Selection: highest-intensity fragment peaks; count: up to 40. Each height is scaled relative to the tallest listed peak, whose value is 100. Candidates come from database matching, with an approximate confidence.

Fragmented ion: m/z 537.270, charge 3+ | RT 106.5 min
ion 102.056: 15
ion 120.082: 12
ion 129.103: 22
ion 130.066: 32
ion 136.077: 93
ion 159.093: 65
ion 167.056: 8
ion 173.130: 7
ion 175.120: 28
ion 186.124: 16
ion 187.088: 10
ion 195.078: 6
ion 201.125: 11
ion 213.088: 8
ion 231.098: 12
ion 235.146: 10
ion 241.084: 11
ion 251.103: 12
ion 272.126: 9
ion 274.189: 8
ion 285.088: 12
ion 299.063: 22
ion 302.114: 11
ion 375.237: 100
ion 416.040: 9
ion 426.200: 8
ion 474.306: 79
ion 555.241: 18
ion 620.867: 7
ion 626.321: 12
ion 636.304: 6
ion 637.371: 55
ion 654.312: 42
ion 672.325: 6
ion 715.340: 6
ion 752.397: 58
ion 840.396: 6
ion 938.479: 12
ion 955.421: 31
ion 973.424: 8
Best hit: EEGKEVWDYVTVR [0.99]
Mods: none | Calculated monoisotopic mass: 1608.7784 Da | Share of listed intensity explained: 77% | Bond coverage: 7 of 12 | Observed mass: 1608.788 Da | Residues the ladder does not order: E1-V6
Annotation: 175.12 y1 | 274.19 y2 | 375.24 y3 | 474.31 y4 | 637.37 y5 | 752.40 y6 | 938.48 y7 | 672.33 b6 | 973.42 b8 | 241.08 b2-H2O | 426.20 b4-H2O | 555.24 b5-H2O | 654.31 b6-H2O | 840.40 b7-H2O | 955.42 b8-H2O | 102.06 a1 | 231.10 a2 | 173.13 int VT-CO | 186.12 int GK | 201.13 int VT | 302.11 int WD | 136.08 Imm-Y | 159.09 Imm-W

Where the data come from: The sample material stems from Homo sapiens. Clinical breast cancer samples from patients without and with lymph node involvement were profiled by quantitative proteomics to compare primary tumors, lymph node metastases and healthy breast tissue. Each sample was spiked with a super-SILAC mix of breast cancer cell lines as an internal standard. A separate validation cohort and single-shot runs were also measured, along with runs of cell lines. The fragments were produced by HCD.